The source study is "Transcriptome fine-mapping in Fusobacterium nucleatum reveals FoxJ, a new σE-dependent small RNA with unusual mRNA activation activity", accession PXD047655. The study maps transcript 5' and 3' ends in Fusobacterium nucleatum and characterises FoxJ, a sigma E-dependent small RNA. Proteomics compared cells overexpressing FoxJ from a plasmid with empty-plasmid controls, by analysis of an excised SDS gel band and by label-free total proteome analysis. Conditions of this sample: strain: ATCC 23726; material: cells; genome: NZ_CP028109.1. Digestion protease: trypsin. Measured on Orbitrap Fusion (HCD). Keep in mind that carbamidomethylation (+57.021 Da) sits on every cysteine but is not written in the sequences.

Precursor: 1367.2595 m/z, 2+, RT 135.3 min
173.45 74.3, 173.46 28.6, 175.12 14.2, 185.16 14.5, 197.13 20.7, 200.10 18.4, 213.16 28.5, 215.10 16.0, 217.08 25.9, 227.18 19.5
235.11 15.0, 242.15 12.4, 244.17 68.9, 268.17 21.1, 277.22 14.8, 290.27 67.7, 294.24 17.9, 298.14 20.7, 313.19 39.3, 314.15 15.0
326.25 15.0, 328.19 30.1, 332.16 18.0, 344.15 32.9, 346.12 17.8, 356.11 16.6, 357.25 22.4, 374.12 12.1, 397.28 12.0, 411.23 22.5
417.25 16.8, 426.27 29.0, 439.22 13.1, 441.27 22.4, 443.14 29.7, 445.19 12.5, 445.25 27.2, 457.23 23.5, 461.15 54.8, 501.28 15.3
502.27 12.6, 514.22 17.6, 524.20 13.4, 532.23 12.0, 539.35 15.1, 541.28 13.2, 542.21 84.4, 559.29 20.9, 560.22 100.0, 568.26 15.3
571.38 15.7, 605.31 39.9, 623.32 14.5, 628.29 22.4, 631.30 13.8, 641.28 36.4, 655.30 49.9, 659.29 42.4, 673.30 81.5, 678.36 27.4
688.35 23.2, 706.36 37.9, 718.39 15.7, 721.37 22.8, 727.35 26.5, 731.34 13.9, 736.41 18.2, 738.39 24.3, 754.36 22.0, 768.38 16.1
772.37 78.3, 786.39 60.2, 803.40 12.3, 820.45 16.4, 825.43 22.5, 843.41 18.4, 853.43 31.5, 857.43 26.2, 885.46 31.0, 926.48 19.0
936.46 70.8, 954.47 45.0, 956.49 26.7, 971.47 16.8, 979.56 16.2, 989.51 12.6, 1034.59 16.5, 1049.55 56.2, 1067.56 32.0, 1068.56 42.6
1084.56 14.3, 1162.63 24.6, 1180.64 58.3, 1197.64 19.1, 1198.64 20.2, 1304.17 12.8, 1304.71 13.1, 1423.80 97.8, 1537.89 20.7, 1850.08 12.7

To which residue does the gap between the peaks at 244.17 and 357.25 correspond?
It works out to 113.08, which fits leucine or isoleucine (L/I) (residue mass 113.08).

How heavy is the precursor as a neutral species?
Subtract 1.00728 from the m/z and multiply the result by 2: 2732.504 Da.

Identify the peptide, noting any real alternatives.
VSEEDVLIAQLIPSFLGGFFTIIPK
ID confidence: confident, 99%

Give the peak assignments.
244.17 y2 +PK
357.25 y3 +I
571.38 y5 +TI
979.56 y9
1423.80 y13
445.19 b4
560.22 b5 +D
659.29 b6 +V
772.37 b7 +L
885.46 b8 +I
956.49 b9 +A
1084.56 b10 +Q
1197.64 b11 +L
298.14 b3-H2O
542.21 b5-H2O
641.28 b6-H2O
754.36 b7-H2O
532.23 a5
631.30 a6
313.19 int. IAQ
314.15 int. PSF-H2O
326.25 int. VLI
328.19 int. DVL
332.16 int. PSF
344.15 int. EDV
346.12 int. SEE
356.11 int. EED-H2O
374.12 int. EED
397.28 int. VLIA
426.27 int. LIAQ
441.27 int. DVLI
445.25 int. IPSF
457.23 int. EDVL
461.15 int. SEED
502.27 int. PSFLG
559.29 int. PSFLGG
1198.64 b11 M+1

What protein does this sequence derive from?
YokE-like PH domain-containing protein (HMPREF0397_1572, D5RED7), residues 18 to 42.

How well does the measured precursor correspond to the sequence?
Error +0.1 ppm vs. calculated m/z 1367.2593.

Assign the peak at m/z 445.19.
The ion observed at m/z 445.19 is b4. It represents the first 4 residues (VSEE), charge 1+.

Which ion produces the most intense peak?
That peak, m/z 560.22, is b5: the first 5 residues (VSEED), charge 1+.